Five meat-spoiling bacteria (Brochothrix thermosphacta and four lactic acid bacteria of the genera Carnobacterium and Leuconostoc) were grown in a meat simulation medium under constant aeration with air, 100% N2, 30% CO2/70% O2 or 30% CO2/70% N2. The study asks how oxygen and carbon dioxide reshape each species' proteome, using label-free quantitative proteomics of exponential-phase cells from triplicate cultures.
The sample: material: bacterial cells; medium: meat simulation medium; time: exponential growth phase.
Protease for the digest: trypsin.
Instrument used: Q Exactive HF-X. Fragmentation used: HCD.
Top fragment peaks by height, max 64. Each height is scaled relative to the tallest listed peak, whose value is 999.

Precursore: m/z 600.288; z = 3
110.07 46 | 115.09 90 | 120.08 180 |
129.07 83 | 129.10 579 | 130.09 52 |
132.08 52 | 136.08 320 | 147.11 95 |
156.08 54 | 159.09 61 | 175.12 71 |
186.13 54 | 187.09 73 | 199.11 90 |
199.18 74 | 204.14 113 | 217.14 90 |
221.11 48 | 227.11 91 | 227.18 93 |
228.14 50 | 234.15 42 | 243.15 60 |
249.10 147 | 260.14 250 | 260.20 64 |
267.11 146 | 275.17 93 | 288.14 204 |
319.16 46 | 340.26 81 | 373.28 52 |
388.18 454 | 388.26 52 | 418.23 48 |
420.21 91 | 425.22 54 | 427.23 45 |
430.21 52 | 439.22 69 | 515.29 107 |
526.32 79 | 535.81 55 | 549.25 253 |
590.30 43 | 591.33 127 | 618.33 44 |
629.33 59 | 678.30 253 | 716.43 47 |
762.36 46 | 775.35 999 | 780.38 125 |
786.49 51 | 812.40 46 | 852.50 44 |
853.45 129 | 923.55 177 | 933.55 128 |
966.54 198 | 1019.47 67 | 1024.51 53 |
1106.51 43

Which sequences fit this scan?
* TWNKYSPFPEEMNR [0.99]

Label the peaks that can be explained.
120.08 [imm(F)]; 136.08 [imm(Y)]; 159.09 [imm(W)]; 175.12 [y1]; 199.11 [internal-PE-CO]; 227.11 [internal-PE]; 243.15 [internal-NK]; 260.14 [a2]; 288.14 [b2]; 388.18 [y6²⁺]; 420.21 [y3]; 430.21 [b7-H2O²⁺]; 439.22 [b7²⁺]; 549.25 [y4]; 678.30 [y5]; 762.36 [b6-H2O]; 775.35 [y6]; 780.38 [b6]; 1019.47 [y8]; 1024.51 [b8]; 1106.51 [y9]
Probably co-isolated: EHFDGLIIAGK (2+, m/z 600.33): 147.11 [y1]; 204.14 [y2]; 267.11 [b2]; 275.17 [y3]; 388.26 [y4]; 812.40 [b7]; 933.55 [y9]